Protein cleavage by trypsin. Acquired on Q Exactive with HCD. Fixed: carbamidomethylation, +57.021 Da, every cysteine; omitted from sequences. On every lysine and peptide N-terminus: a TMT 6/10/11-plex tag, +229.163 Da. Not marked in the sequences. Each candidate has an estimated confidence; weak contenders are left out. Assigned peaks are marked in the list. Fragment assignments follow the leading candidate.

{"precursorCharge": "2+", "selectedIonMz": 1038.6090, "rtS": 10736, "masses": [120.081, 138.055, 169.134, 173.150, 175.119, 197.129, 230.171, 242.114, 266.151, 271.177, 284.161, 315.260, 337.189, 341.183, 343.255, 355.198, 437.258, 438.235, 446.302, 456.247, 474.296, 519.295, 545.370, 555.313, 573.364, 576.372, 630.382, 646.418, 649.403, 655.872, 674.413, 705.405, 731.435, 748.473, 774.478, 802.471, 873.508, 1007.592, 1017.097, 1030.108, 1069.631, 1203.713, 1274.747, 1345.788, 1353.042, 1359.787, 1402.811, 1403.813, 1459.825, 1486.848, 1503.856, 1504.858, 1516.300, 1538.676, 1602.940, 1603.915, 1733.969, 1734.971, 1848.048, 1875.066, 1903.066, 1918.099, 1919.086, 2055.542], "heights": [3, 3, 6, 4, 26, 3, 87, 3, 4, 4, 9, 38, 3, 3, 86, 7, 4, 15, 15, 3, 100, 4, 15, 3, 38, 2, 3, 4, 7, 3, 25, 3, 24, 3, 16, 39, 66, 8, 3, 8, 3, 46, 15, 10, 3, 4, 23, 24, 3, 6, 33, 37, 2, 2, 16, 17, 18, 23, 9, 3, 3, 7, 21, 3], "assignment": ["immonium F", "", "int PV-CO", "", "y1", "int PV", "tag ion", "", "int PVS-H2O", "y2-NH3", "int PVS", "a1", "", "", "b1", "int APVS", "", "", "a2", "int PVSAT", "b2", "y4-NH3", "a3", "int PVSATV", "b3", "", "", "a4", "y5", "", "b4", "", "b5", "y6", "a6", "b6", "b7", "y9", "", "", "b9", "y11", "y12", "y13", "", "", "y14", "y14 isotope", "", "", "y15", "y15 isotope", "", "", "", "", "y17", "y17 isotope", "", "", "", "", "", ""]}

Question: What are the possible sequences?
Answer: LMVTGAAPVSATVLTFLR
Estimated confidence: 0.99

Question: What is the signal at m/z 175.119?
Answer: The ion at m/z 175.119 is y1, corresponding to the last residue (R), charge 1+.